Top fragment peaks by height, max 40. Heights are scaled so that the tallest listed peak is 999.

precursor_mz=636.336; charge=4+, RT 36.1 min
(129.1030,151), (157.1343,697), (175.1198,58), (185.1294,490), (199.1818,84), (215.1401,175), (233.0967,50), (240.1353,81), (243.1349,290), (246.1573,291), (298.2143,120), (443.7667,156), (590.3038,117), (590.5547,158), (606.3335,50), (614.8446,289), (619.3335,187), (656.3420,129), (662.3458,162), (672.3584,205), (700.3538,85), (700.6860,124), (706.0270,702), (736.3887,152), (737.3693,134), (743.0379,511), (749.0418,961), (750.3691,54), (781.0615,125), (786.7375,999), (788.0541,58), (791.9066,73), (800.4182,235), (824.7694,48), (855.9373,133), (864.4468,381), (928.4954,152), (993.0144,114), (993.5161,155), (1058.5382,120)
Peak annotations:
175.1198 y1 +R
246.1573 y2 +A
443.7667 y7^2
614.8446 y10^2 +QVD
672.3584 y11^2 +D
736.3887 y12^2 +Q
800.4182 y13^2 +Q
864.4468 y14^2 +Q
928.4954 y15^2 +K
619.3335 y15^3
993.0144 y16^2 +E
662.3458 y16^3
1058.5382 y17^2 +M
706.0270 y17^3
749.0418 y18^3 +E
786.7375 y19^3 +I
590.3038 y19^4
185.1294 b2 +AL
298.2143 b3 +I
606.3335 y10-NH3^2
791.9066 y13-NH3^2
855.9373 y14-NH3^2
157.1343 a2
215.1401 IE-CO internal
243.1349 IE internal
590.5547 y19^4 isotope
993.5161 y16^2 isotope
Peptide candidates:
1. ALIEMEKQQQDQVDRNIKEAR	confident
Modifications: none
Calculated monoisotopic mass: 2541.2969 Da
Share of listed intensity explained: 82%
Source protein: Non-POU domain-containing octamer-binding protein (NONO, Q15233)
Taxon: Homo sapiens
Precursor neutral mass: 2541.315 Da
Stretches of unproven order: A1-L2, Q12-D14, R15-E19

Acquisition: Sample: Homo sapiens. Digestion protease: trypsin. Method used for fragmentation: HCD.